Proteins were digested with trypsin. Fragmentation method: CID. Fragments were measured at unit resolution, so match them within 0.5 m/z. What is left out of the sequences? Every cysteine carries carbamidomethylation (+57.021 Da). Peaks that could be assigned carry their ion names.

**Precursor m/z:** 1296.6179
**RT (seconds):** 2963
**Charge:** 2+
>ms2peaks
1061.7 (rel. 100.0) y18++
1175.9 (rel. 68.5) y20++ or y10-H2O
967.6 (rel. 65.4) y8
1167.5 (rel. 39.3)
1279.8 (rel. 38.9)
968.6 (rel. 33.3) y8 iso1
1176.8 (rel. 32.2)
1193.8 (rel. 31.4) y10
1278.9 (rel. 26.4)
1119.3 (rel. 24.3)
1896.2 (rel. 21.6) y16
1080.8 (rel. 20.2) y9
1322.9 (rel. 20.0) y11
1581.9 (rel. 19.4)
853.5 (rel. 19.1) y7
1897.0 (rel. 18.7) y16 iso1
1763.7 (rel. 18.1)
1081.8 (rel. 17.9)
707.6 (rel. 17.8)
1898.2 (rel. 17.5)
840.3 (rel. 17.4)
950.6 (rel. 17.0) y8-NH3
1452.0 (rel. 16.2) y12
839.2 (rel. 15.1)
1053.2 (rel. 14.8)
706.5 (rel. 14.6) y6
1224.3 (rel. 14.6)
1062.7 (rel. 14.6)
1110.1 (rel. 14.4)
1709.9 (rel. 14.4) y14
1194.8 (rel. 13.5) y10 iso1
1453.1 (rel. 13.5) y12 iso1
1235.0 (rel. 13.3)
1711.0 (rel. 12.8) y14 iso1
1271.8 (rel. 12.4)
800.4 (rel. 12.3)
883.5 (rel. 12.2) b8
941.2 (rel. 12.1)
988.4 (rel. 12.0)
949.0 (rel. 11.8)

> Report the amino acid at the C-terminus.
K, that is, lysine.

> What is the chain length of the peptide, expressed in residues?
22 residues.

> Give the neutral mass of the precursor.
It is 2591.221 Da, since (m/z − 1.00728) × 2 gives that value.

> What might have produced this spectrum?
IENNPEGEEEEELINFGRQFAK
Confidence in the match: secure

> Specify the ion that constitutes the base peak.
For m/z 1061.7, the assignment is y18++: the last 18 residues (PEGEEEEELINFGRQFAK), charge 2+.

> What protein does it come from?
Probable flavodoxin 2 (ykuP, O34589), residues 124 to 145.

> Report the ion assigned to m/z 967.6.
Ion: y8. m/z: 967.6. Corresponds to the last 8 residues (NFGRQFAK), charge 1+.